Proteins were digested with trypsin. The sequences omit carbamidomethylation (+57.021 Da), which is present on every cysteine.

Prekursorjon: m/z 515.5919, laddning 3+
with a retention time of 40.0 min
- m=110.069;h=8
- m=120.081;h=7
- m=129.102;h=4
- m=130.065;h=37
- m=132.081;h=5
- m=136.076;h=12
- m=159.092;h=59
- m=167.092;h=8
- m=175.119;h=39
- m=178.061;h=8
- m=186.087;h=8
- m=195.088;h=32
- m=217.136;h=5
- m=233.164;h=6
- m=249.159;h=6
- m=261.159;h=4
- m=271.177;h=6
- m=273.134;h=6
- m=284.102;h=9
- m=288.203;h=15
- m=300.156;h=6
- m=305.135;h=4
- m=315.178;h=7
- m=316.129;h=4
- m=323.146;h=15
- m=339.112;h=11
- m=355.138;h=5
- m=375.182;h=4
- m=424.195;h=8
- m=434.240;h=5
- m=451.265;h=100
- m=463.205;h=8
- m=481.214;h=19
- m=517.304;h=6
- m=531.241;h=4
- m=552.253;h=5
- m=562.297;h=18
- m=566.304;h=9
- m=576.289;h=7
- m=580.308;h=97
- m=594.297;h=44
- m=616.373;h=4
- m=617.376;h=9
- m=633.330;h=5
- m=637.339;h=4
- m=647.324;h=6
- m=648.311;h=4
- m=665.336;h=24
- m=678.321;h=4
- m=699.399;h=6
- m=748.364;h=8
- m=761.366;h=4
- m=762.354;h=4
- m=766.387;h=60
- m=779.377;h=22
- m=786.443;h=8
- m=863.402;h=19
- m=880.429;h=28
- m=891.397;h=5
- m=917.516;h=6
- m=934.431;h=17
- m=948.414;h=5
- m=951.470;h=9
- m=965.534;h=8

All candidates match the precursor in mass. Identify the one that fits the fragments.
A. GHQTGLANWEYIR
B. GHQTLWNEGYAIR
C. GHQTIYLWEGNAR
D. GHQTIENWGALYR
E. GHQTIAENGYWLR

(A)

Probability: 99%
Fragment annotation: 136.076 (imm(Y)), 159.092 (imm(W)), 167.092 (a2+), 175.119 (y1+), 186.087 (internal-AN), 195.088 (b2+), 271.177 (y2-NH3+), 288.203 (y2+), 305.135 (b3-H2O+), 316.129 (internal-WE), 323.146 (b3+), 375.182 (y5-NH3++), 424.195 (b4+), 434.240 (y3-NH3+), 451.265 (y3+), 463.205 (b5-H2O+), 481.214 (b5+), 562.297 (y4-H2O+), 566.304 (a6+), 576.289 (b6-H2O+), 580.308 (y4+), 594.297 (b6+), 637.339 (a7+), 647.324 (b7-H2O+), 648.311 (b7-NH3+), 665.336 (b7+), 761.366 (b8-H2O+), 762.354 (b8-NH3+), 766.387 (y5+), 779.377 (b8+), 863.402 (y6-NH3+), 880.429 (y6+), 934.431 (y7-NH3+), 951.470 (y7+)